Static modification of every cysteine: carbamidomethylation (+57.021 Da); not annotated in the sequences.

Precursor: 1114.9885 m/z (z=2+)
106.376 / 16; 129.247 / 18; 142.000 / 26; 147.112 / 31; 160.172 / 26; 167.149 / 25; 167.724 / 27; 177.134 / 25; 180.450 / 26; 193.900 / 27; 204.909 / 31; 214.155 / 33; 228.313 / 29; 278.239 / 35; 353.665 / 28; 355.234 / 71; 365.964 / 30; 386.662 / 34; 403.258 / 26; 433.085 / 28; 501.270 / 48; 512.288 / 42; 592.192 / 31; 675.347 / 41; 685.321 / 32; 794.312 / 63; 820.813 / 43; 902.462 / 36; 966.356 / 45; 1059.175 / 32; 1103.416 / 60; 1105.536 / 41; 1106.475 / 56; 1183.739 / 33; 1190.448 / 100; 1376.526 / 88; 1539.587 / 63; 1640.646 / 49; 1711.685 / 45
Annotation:
794.312	y_6
966.356	y_8 +GD
1103.416	y_9 +H
1190.448	y_10 +S
1376.526	y_11 +W
1539.587	y_12 +Y
1640.646	y_13 +T
820.813	y_13++
1711.685	y_14 +A
355.234	b_3 +QLL
501.270	b_4-NH3
214.155	a_2
1106.475	precursor-NH3++
Potential peptides:
#1 QLLYATYWSHGDNSCEER: firm
Mods: only the fixed ones; Chemical formula: C96H137N27O33S; Share of listed intensity explained: 50%; Backbone bonds with an ion: 9 of 17; Measured neutral mass: 2227.962 Da; Residues whose order the peaks leave open: Q1-L3, G11-D12, N13-R18

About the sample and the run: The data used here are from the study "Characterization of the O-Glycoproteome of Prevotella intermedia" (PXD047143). The origin of the sample is Prevotella intermedia ATCC 25611 = DSM 20706. Experimental condition: strain: ATCC 25611. Digest: trypsin. The mass spectrometer used for acquisition was Orbitrap Fusion Lumos.